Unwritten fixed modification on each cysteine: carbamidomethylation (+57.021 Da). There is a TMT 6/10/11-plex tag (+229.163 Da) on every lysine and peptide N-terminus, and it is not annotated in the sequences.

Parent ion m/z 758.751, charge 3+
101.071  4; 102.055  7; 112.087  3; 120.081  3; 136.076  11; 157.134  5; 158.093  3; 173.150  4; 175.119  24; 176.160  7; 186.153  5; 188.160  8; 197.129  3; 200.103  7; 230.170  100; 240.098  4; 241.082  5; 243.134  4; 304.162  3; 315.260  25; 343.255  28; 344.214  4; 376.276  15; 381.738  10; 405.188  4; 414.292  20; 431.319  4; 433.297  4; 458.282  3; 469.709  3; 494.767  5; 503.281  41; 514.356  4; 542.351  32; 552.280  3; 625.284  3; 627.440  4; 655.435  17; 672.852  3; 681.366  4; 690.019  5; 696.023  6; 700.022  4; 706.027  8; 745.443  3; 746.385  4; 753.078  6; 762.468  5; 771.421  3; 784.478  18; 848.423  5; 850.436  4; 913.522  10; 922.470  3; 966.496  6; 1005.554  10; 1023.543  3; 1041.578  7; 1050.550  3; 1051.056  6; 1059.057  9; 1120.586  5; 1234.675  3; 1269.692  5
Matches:
1) IAQLEEQLDNETKER | 99%
PTMs: only the fixed ones
Elemental formula: C91[13C]8H166N24[15N]2O34
Matched intensity: 73%
Bond coverage: 12 of 14
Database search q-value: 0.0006
Taxon: Mus musculus
Peak annotations: imm. Q = 101.07; imm. E = 102.06; imm. R-NH3 = 112.09; y1-NH3 = 158.09; y1 = 175.12; internal-AQ = 200.10; intact tag = 230.17; internal-LE = 243.13; y2 = 304.16; a1 = 315.26; b1 = 343.26; y4^2 = 381.74; b2 = 414.29; y6-NH3^2 = 494.77; y6^2 = 503.28; a3 = 514.36; b3 = 542.35; y7-NH3^2 = 552.28; a4 = 627.44; b4 = 655.44; y9-NH3^2 = 672.85; y9^2 = 681.37; y4-NH3 = 745.44; prec-NH3^3 = 753.08; y4 = 762.47; b5 = 784.48; b6 = 913.52; y13-NH3^2 = 922.47; y14^2 = 966.50; y6 = 1005.55; b7 = 1041.58; y7 = 1120.59; b9 = 1269.69

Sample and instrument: Taxonomy: Mus musculus. Experimental condition: strain: C57BL/6 background; material: tibialis anterior muscle; health: mixed: healthy and Duchenne muscular dystrophy models; multiplexed genotypes: wild type, mdx, mdx52 (3 mice each); fraction: IEF fraction 37. The digest was prepared with trypsin. Run on Q Exactive, fragmented with HCD.